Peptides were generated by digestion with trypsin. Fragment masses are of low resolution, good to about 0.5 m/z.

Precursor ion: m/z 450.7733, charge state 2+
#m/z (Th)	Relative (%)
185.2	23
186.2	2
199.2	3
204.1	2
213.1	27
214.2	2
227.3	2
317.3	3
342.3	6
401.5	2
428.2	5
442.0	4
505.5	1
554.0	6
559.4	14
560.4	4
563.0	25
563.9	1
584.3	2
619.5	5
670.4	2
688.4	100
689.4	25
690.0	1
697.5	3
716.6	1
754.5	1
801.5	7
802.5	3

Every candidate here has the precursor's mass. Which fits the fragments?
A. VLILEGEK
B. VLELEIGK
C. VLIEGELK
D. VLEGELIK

VLELEIGK, labeled B.

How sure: 0.99
Ions assigned:
185.2 → a2
204.1 → y2
213.1 → b2
317.3 → y3
342.3 → b3
401.5 → y7(2+)
428.2 → y4-18
442.0 → parent-18(2+)
559.4 → y5
560.4 → y5 M+1
584.3 → b5
670.4 → y6-18
688.4 → y6
689.4 → y6 M+1
697.5 → b6
754.5 → b7
801.5 → y7
802.5 → y7 M+1